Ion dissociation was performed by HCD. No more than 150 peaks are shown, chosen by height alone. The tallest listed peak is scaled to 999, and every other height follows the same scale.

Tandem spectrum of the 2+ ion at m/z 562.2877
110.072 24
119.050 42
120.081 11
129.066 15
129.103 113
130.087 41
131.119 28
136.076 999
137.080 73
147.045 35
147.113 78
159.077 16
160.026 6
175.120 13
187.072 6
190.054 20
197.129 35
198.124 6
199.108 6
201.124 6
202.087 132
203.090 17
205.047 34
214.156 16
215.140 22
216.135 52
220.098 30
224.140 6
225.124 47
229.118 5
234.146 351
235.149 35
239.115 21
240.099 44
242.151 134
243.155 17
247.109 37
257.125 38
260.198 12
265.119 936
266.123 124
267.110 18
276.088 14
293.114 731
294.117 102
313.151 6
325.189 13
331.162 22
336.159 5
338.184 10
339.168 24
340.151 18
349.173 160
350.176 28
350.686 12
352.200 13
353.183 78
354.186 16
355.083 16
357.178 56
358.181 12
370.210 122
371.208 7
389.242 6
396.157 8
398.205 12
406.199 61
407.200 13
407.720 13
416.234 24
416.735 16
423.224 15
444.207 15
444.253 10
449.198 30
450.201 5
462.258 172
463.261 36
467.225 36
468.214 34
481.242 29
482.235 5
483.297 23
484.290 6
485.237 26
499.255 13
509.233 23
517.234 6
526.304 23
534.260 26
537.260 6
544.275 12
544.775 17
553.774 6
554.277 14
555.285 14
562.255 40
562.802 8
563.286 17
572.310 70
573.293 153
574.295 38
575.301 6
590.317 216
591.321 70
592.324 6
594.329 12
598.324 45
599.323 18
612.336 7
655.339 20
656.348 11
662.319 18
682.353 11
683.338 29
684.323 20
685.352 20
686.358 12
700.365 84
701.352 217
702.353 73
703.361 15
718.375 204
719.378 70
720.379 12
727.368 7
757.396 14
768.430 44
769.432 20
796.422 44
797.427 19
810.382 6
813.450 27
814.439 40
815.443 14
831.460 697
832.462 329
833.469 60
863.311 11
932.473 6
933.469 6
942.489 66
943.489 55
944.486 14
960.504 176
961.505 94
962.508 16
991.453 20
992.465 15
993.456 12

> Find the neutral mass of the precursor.
1122.561 Da, i.e. (m/z − 1.00728) × 2.

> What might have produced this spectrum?
YELQQLDSK - 0.99

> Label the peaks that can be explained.
mz,ion
147.113,y1
234.146,y2
349.173,y3
462.258,y4
590.317,y5
718.375,y6
831.460,y7
416.234,y7++
960.504,y8
293.114,b2
406.199,b3
534.260,b4
662.319,b5
129.103,y1-H2O
130.087,y1-NH3
216.135,y2-H2O
331.162,y3-H2O
572.310,y5-H2O
573.293,y5-NH3
700.365,y6-H2O
701.352,y6-NH3
350.686,y6-H2O++
813.450,y7-H2O
814.439,y7-NH3
407.720,y7-NH3++
942.489,y8-H2O
517.234,b4-NH3
757.396,b6-H2O
265.119,a2
553.774,prec-NH3++
201.124,internal LD-CO
214.156,internal LQ-CO
229.118,internal LD
242.151,internal LQ
257.125,internal QQ
357.178,internal QLD
370.210,internal LQQ
483.297,internal LQQL
485.237,internal QQLD
499.255,internal ELQQ
136.076,immonium Y
137.080,immonium Y M+1
235.149,y2 M+1
243.155,internal LQ M+1
266.123,a2 M+1
294.117,b2 M+1
350.176,y3 M+1
358.181,internal QLD M+1
407.200,b3 M+1
416.735,y7++ M+1
463.261,y4 M+1
574.295,y5-NH3 M+1
575.301,y5-NH3 M+2
591.321,y5 M+1
592.324,y5 M+2
702.353,y6-NH3 M+1
703.361,y6-NH3 M+2
719.378,y6 M+1
720.379,y6 M+2
815.443,y7-NH3 M+1
832.462,y7 M+1
833.469,y7 M+2
943.489,y8-H2O M+1
944.486,y8-H2O M+2
961.505,y8 M+1
962.508,y8 M+2